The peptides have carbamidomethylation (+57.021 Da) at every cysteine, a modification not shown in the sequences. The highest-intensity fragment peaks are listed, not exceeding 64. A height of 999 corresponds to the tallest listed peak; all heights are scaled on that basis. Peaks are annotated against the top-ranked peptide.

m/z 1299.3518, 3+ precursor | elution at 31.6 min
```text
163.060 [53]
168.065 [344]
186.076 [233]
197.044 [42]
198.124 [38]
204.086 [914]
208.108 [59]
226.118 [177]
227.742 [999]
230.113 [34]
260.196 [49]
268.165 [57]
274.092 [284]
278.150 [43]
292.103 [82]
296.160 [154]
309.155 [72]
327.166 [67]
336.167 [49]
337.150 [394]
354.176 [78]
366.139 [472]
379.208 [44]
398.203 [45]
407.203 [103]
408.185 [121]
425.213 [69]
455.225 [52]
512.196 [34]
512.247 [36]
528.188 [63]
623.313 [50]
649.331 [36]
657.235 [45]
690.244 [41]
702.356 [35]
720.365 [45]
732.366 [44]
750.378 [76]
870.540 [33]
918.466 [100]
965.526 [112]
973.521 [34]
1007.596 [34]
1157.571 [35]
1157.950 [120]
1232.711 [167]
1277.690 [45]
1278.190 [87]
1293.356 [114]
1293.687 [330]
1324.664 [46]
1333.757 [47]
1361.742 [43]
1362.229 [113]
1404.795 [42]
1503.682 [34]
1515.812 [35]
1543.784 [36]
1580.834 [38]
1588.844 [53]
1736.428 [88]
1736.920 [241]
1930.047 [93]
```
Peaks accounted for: a2 (198.124), b2-H2O (208.108), b2 (226.118), y2 (260.196), int. GLP (268.165), int. PPT-H2O (278.150), int. PPT (296.160), int. TPQ-H2O (309.155), int. TPQ (327.166), b3-H2O (336.167), b3-NH3 (337.150), b3 (354.176), int. QTPA (398.203), b4-H2O (407.203), b4-NH3 (408.185), b4 (425.213), int. TPQQ (455.225), int. PQTQG (512.247), int. PQQTPA (623.313), int. PPTPQQ (649.331), b7-H2O (702.356), b7 (720.365), y7 (870.540), y17^2 (965.526), y8 (1007.596), y10 (1232.711), y23^2 (1277.690), y23^2 isotope (1278.190), precursor-H2O^3 (1293.356), precursor-H2O^3 isotope (1293.687), b13-H2O (1324.664), y11 (1333.757), y25^2 (1361.742), y12 (1404.795), y29^2 (1588.844), y32^2 (1736.428), y32^2 isotope (1736.920), y17 (1930.047)
Candidates, best first:
1) QPQAPPTPQQTPAPQTQGLPTQAQATPQHQQQLLLK [90%]
Elemental formula: C170H275N51O54 | Monoisotopic mass: 3895.0340 Da | Share of listed intensity explained: 44% | Bonds covered: 13 of 35 | Measured neutral mass: 3895.034 Da

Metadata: Digested with trypsin. Fragmentation used: HCD.